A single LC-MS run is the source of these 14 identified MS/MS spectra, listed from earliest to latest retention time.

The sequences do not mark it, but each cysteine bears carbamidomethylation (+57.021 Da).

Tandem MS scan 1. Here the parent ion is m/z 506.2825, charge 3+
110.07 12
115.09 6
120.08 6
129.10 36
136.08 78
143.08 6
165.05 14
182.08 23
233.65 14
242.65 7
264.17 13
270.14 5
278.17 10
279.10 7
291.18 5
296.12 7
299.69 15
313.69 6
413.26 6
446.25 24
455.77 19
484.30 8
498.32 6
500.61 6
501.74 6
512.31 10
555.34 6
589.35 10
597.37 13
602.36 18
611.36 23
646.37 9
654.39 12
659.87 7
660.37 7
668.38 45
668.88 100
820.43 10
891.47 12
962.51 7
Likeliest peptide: RQKAAAAGRIPTNY
How sure: 0.99
Lower-ranked matches: none found
Mods: none
Calculated monoisotopic mass: 1515.8270 Da
Error: -0.9 ppm
Bond coverage: 9 of 13
Organism: Homo sapiens
Peak annotations:
115.09: int AA-CO
136.08: imm(Y)
143.08: int AA
182.08: y1
233.65: b4-H2O^2
242.65: b4^2
278.17: b5^2
279.10: y2-NH3
296.12: y2
313.69: b6^2
413.26: b3
455.77: b9^2
484.30: b4
500.61: parent-NH3^3
512.31: b10^2
555.34: b5
602.36: b12-H2O^2
611.36: b12^2
659.87: b13-NH3^2
668.38: b13^2
820.43: y7
891.47: y8
962.51: y9

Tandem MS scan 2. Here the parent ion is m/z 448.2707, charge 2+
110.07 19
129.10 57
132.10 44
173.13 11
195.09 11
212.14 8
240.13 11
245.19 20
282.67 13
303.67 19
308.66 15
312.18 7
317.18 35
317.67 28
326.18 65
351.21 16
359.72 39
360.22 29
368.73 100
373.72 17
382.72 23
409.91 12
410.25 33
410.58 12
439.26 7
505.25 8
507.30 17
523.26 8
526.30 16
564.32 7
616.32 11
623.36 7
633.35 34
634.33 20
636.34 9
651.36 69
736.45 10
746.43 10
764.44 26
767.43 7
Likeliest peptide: KLQHGSIL
How sure: 0.99
Lower-ranked matches: none found
Mods: none
Calculated monoisotopic mass: 894.5287 Da
Error: -2.1 ppm
Bond coverage: 6 of 7
Peak annotations:
110.07: imm(H)
132.10: y1
195.09: int HG
245.19: y2
282.67: b5^2
317.18: b6-H2O^2
317.67: b6-NH3^2
326.18: b6^2
373.72: b7-H2O^2
382.72: b7^2
439.26: parent-H2O^2
507.30: b4
526.30: y5
564.32: b5
623.36: a6
633.35: b6-H2O
634.33: b6-NH3
636.34: y6-H2O
651.36: b6
736.45: a7
746.43: b7-H2O
764.44: b7
767.43: y7

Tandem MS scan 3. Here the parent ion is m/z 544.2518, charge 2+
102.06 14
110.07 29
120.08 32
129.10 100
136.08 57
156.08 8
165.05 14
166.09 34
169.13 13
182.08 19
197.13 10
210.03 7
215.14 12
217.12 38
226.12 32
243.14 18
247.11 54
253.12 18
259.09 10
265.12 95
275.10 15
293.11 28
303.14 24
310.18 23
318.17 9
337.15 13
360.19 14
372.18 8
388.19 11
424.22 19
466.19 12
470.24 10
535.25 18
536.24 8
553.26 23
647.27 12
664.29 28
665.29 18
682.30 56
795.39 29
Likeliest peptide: EYIEENKY
How sure: 0.99
Lower-ranked matches: none found
Mods: none
Calculated monoisotopic mass: 1086.4870 Da
Error: +1.9 ppm
Bond coverage: 6 of 7
Organism: Homo sapiens
Peak annotations:
102.06: a1
136.08: imm(Y)
182.08: y1
243.14: int NK
259.09: int EE
265.12: a2
275.10: b2-H2O
293.11: b2
310.18: y2
388.19: b3-H2O
424.22: y3
535.25: y4-H2O
536.24: y4-NH3
553.26: y4
682.30: y5
795.39: y6

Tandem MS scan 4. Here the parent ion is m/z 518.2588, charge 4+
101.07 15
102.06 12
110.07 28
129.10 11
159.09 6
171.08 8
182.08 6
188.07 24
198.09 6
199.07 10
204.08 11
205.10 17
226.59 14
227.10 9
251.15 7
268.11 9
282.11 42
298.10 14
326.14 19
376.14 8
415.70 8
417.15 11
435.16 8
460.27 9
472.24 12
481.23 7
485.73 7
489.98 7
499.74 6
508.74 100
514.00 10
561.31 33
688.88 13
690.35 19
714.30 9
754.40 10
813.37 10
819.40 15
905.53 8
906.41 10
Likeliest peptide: HCHQMGVVHRDLKPENL
How sure: 0.90
Lower-ranked matches: none found
Mods: only the fixed ones
Calculated monoisotopic mass: 2069.0047 Da
Error: +0.7 ppm
Bond coverage: 7 of 16
Peak annotations:
101.07: imm(Q)
102.06: imm(E)
110.07: imm(H)
282.11: b4^2
298.10: b2
376.14: b6^2
417.15: b3-H2O
435.16: b3
472.24: y4
514.00: parent-NH3^4
561.31: y9^2
688.88: y12^2
754.40: y13^2

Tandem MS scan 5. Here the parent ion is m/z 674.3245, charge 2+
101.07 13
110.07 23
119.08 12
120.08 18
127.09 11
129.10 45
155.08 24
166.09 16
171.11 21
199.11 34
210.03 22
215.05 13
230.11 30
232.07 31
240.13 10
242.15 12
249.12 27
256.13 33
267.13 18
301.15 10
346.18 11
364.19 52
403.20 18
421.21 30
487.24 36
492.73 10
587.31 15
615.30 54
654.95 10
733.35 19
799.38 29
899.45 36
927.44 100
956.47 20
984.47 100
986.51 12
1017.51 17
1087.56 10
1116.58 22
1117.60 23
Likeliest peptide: ACVRQPSQGPTF
How sure: 0.99
Lower-ranked matches: none found
Mods: only the fixed ones
Calculated monoisotopic mass: 1346.6401 Da
Error: -4.2 ppm
Bond coverage: 9 of 11
Organism: Homo sapiens
Peak annotations:
101.07: imm(Q)
120.08: imm(F)
127.09: int GP-CO
155.08: int GP
166.09: y1
171.11: int PT-CO
199.11: int PT
232.07: b2
249.12: y2-H2O
256.13: int GPT
267.13: y2
346.18: y3-H2O
364.19: y3
403.20: y4-H2O
421.21: y4
487.24: b4
492.73: b9^2
587.31: a5
615.30: b5
733.35: y7
799.38: b7
899.45: a8
927.44: b8
956.47: a9
984.47: b9
1017.51: y9
1116.58: y10

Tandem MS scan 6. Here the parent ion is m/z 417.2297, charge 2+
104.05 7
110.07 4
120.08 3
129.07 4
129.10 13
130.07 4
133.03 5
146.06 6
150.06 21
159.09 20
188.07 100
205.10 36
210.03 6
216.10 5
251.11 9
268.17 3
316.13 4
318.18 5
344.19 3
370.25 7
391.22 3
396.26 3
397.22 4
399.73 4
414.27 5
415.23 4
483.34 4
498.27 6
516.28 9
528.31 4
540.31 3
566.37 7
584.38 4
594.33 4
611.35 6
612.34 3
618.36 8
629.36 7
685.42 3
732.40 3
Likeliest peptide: TNKATLW
How sure: 0.99
Lower-ranked matches: none found
Mods: none
Calculated monoisotopic mass: 832.4443 Da
Error: +0.7 ppm
Bond coverage: 6 of 6
Peak annotations:
159.09: imm(W)
205.10: y1
216.10: b2
318.18: y2
344.19: b3
397.22: b4-H2O
414.27: int KATL
415.23: b4
498.27: b5-H2O
516.28: b5
611.35: b6-H2O
618.36: y5
629.36: b6
732.40: y6

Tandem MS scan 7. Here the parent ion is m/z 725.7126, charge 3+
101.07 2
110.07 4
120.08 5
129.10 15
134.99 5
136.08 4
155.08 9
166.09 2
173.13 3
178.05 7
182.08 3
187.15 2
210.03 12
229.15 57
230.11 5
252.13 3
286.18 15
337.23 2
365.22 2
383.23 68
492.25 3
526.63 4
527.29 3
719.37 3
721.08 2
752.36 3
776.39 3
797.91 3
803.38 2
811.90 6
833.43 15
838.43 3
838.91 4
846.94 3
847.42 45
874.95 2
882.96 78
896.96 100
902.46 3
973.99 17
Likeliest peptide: RRAASGGSGSENVGPPAAAVPGPL
How sure: 0.90
Lower-ranked matches: none found
Mods: none
Calculated monoisotopic mass: 2174.1192 Da
Error: -1.5 ppm
Bond coverage: 6 of 23
Organism: Homo sapiens
Peak annotations:
155.08: int GP
229.15: y2
230.11: int AAS
252.13: int GPP
286.18: y3
365.22: y4-H2O
383.23: y4
776.39: b17^2
803.38: b18-NH3^2
811.90: b18^2
838.91: b19-NH3^2
847.42: b19^2
896.96: b20^2
973.99: b22^2

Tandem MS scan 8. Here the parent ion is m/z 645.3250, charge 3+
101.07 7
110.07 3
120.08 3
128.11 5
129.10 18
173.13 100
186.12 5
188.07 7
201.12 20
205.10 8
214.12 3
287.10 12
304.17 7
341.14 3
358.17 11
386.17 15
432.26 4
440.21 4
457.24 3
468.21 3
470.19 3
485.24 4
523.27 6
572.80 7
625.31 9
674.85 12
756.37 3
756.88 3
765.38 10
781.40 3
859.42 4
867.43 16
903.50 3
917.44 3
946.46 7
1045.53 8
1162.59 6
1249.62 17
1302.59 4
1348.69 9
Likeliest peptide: TVGDNVVSGSDDRTVKVW
How sure: 0.99
Lower-ranked matches: none found
Mods: none
Calculated monoisotopic mass: 1932.9541 Da
Error: -0.5 ppm
Bond coverage: 10 of 17
Organism: Homo sapiens
Peak annotations:
173.13: a2
186.12: int NV-CO
201.12: b2
205.10: y1
214.12: int NV
287.10: int GDN
304.17: y2
386.17: int VGDN
432.26: y3
470.19: b5-NH3
625.31: y11^2
674.85: y12^2
781.40: y14^2
867.43: y16^2
903.50: y7
1162.59: y10
1249.62: y11
1302.59: b13
1348.69: y12

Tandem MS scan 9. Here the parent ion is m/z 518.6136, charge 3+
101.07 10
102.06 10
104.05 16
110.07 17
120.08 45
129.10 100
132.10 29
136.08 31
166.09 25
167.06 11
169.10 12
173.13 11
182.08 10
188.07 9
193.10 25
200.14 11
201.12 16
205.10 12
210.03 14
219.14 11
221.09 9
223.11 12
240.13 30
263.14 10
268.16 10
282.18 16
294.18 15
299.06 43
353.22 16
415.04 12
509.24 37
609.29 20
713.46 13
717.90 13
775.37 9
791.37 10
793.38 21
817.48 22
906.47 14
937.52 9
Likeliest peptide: KLIVTSATMDAEKF
How sure: 0.90
Lower-ranked matches: none found
Mods: none
Calculated monoisotopic mass: 1552.8171 Da
Error: +1.2 ppm
Bond coverage: 4 of 13
Organism: Homo sapiens
Peak annotations:
102.06: imm(E)
104.05: imm(M)
120.08: imm(F)
166.09: y1
294.18: y2
609.29: y5
713.46: b7

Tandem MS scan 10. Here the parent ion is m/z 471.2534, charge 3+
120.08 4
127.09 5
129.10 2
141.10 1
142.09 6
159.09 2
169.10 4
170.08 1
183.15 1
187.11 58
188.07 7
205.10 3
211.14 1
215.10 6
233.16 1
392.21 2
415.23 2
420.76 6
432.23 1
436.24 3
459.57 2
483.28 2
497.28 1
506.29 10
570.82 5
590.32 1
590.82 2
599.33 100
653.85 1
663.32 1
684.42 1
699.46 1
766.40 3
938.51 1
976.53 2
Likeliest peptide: DVGGQDRIRPLW
How sure: 0.99
Lower-ranked matches: none found
Mods: none
Calculated monoisotopic mass: 1410.7368 Da
Error: +1.1 ppm
Bond coverage: 6 of 11
Organism: Homo sapiens
Peak annotations:
159.09: imm(W)
183.15: int PL-CO
187.11: a2
205.10: y1
211.14: int PL
215.10: b2
415.23: y3
420.76: y6^2
570.82: y9^2
590.32: y10-H2O^2
590.82: y10-NH3^2
599.33: y10^2
684.42: y5
938.51: y7-NH3

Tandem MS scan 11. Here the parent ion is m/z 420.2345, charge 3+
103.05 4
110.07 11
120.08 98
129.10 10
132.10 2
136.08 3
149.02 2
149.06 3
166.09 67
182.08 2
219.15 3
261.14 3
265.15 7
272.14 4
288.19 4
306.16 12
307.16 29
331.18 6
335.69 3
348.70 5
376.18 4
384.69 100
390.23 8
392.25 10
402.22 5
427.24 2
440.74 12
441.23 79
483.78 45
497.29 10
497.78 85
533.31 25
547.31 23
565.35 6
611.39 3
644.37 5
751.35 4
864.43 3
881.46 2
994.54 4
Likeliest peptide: RDRPQDIIVF
How sure: 0.99
Lower-ranked matches: none found
Mods: none
Calculated monoisotopic mass: 1257.6830 Da
Error: -1.0 ppm
Bond coverage: 5 of 9
Organism: Homo sapiens
Peak annotations:
120.08: imm(F)
166.09: y1
265.15: y2
272.14: b2
376.18: b6-NH3^2
384.69: b6^2
441.23: b7^2
497.78: b8^2
547.31: b9^2
751.35: b6-NH3
864.43: b7-NH3
881.46: b7
994.54: b8

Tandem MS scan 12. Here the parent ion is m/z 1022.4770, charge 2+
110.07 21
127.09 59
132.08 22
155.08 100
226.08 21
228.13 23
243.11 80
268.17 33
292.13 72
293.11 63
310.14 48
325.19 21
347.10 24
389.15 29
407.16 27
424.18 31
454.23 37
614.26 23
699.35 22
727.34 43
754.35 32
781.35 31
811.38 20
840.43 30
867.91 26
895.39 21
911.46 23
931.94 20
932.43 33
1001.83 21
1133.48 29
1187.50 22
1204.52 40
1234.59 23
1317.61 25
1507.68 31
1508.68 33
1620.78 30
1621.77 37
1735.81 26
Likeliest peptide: GPLGECIIAGHESGELNQY
How sure: 0.99
Lower-ranked matches: none found
Mods: only the fixed ones
Calculated monoisotopic mass: 2042.9368 Da
Error: +1.3 ppm
Bond coverage: 13 of 18
Organism: Homo sapiens
Peak annotations:
110.07: imm(H)
127.09: a2
155.08: b2
228.13: int LN
243.11: int NQ
268.17: b3
292.13: y2-H2O
293.11: y2-NH3
310.14: y2
325.19: b4
347.10: int GEC
407.16: y3-NH3
424.18: y3
454.23: b5
614.26: b6
699.35: a7
727.34: b7
754.35: b15^2
840.43: b8
867.91: b17^2
911.46: b9
931.94: b18^2
1133.48: y10
1187.50: y11-NH3
1204.52: y11
1234.59: b12
1317.61: y12
1507.68: b15
1508.68: b15+i
1620.78: b16

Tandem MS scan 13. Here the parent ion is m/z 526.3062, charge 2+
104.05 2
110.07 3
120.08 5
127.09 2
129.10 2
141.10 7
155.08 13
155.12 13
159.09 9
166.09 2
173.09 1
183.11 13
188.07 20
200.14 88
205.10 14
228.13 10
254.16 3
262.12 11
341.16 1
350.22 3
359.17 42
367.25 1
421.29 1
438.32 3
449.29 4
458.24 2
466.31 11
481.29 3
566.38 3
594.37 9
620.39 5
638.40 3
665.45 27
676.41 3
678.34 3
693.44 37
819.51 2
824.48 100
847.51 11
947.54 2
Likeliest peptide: NIPRLVPGW
How sure: 0.90
Lower-ranked matches: none found
Mods: none
Calculated monoisotopic mass: 1050.5974 Da
Error: +0.4 ppm
Bond coverage: 6 of 8
Peak annotations:
127.09: int PG-CO
155.08: int PG
159.09: imm(W)
200.14: a2
205.10: y1
228.13: b2
254.16: int PR
262.12: y2
341.16: y3-H2O
359.17: y3
367.25: int IPR
458.24: y4
466.31: int PRLV
481.29: b4
566.38: a5
594.37: b5
620.39: int PRLVPG
665.45: a6
676.41: b6-NH3
693.44: b6
819.51: a8
824.48: y7
847.51: b8

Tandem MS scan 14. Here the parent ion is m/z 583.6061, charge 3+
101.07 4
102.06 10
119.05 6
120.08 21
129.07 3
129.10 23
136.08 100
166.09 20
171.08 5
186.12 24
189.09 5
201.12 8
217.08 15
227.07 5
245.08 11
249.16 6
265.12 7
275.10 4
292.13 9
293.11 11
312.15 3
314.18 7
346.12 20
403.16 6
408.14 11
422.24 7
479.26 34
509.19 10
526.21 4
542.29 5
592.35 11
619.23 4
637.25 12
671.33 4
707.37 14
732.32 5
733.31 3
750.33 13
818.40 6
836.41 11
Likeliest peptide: TDEYQLYEDIGKGAF
How sure: 0.99
Lower-ranked matches: none found
Mods: none
Calculated monoisotopic mass: 1747.7941 Da
Error: +1.4 ppm
Bond coverage: 11 of 14
Organism: Homo sapiens
Peak annotations:
101.07: imm(Q)
102.06: imm(E)
120.08: imm(F)
129.07: int GA
136.08: imm(Y)
166.09: y1
186.12: int GK
189.09: a2
217.08: b2
227.07: int DE-H2O
245.08: int DE
265.12: int EY-CO
275.10: int EY-H2O
292.13: int YQ
293.11: int EY
314.18: int GKGA
346.12: b3
408.14: int DEY
422.24: y4
479.26: y5
509.19: b4
592.35: y6
619.23: b5-H2O
637.25: b5
707.37: y7
732.32: b6-H2O
733.31: b6-NH3
750.33: b6
818.40: y8-H2O
836.41: y8

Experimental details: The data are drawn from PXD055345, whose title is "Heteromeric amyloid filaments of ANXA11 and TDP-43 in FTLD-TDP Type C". Sample species: Homo sapiens. Recorded for this sample: material: prefrontal cortex, sarkosyl-insoluble filament extract; clinical group: FTLD-TDP type C; extract: sarkosyl-insoluble, chymotrypsin digest; fraction: 3. Enzymatic digestion was performed using chymotrypsin. Acquisition details: instrument Q Exactive Plus, fragmentation HCD.